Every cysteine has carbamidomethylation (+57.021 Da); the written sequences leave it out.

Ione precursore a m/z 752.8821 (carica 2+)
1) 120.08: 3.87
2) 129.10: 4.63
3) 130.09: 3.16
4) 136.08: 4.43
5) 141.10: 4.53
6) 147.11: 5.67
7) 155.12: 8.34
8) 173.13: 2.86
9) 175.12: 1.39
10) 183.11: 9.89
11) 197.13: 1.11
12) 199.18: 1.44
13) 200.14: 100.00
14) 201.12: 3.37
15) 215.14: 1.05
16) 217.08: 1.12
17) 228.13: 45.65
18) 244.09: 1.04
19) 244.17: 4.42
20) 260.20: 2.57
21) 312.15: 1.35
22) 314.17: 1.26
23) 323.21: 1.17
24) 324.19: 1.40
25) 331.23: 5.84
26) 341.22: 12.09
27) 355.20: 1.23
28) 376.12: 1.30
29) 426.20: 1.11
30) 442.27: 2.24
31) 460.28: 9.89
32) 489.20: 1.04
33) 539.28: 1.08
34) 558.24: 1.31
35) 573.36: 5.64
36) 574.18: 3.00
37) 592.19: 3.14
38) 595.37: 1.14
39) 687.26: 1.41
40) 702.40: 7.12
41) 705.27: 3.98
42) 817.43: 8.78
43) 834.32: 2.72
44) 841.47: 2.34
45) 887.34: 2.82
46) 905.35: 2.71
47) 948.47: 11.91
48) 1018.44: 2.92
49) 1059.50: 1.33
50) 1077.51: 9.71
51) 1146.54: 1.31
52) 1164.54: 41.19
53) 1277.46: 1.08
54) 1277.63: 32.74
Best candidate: NIISEMDEIEALK [99%]
Mass error: +0.4 ppm; Explained intensity: 84%; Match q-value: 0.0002; Source protein: Transcription termination factor Rho (rho, B9L8I1)
Matched peaks:
129.10: y1-H2O
130.09: y1-NH3
147.11: y1
173.13: int. IS-CO
183.11: int. IS-H2O
200.14: a2
201.12: int. IS
217.08: int. SE
228.13: b2
260.20: y2
314.17: int. IEA
323.21: b3-H2O
324.19: b3-NH3
331.23: y3
341.22: b3
376.12: int. EMD
442.27: y4-H2O
460.28: y4
489.20: int. MDEI
539.28: b5-H2O
573.36: y5
702.40: y6
817.43: y7
948.47: y8
1059.50: y9-H2O
1077.51: y9
1146.54: y10-H2O
1164.54: y10
1277.63: y11

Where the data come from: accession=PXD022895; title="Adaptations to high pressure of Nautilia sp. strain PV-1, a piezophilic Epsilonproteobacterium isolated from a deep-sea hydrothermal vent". The sample is from Nautilia sp. PV-1. The study examines how hydrostatic pressure affects protein expression in a piezophilic, thermophilic, chemolithoautotrophic deep-sea vent bacterium. Cells were grown in a high-pressure continuous culture at high pressure (20 MPa) and low pressure, and in low-pressure batch culture, and compared by label-free spectral-counting proteomics with two biological and two technical replicates. The proteins had been digested by trypsin. The instrument in this experiment was Q Exactive HF.